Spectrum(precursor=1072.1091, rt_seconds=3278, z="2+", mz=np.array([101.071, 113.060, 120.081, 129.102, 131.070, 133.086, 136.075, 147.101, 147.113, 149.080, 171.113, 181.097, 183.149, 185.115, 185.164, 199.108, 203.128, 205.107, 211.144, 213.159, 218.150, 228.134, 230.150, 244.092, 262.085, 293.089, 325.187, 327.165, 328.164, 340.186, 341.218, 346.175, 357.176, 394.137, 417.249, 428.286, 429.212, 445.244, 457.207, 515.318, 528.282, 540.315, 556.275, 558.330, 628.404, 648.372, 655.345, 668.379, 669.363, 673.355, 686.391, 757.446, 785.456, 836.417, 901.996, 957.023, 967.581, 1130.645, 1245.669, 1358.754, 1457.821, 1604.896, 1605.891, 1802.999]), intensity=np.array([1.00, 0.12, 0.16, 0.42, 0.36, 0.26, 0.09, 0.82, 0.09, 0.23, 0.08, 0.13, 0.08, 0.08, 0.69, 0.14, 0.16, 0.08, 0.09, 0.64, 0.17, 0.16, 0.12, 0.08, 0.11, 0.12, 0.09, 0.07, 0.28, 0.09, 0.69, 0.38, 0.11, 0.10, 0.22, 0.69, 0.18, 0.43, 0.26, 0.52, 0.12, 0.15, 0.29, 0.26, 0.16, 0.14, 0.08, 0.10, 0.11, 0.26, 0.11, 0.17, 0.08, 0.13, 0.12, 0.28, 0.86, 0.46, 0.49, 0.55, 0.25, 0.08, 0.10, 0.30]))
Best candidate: LVQPTFVLDYPIEISPLAK
Estimated probability: 0.99
Alternatives: none
Formula: C103H163N21O28
Monoisotopic mass: 2142.1976 Da
Precursor error: +2.8 ppm
Observed mass: 2142.204 Da
Ions assigned:
- 101.07: imm(Q)
- 967.58: y9
- 341.22: b3
- 428.29: y4
- 185.16: a2
- 213.16: b2
- 1358.75: y12
- 515.32: y5
- 1245.67: y11
- 1130.65: y10
- 445.24: internal PTFV
- 129.10: y1-H2O
- 346.18: internal PTF
- 1803.00: y16
- 328.16: internal PTF-H2O
- 957.02: y17-H2O^2
- 558.33: internal PTFVL
- 673.36: internal PTFVLD
- 1457.82: y13
- 218.15: y2
- 757.45: y7
- 228.13: internal VQ
- 628.40: y6
- 120.08: imm(F)
- 199.11: internal PT
- 181.10: internal PT-H2O
- 902.00: y16^2
- 686.39: b6
- 669.36: b6-NH3
- 1605.89: y14 iso1
- 668.38: b6-H2O
- 136.08: imm(Y)
- 340.19: internal PIE
- 325.19: internal VQP
- 147.11: y1
- 211.14: internal PI
- 1604.90: y14
- 785.46: b7
- 183.15: internal PI-CO
- 171.11: internal PT-CO
- 327.17: internal QPT

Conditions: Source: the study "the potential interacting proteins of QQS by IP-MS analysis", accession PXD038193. The specimen is from Arabidopsis thaliana. The sample: material: anthers; time: flower stage 12-15; genotype: wild type; extract: anti-FLAG immunoprecipitation. The digestion used trypsin. For these measurements the instrument was LTQ and fragmentation was done by HCD.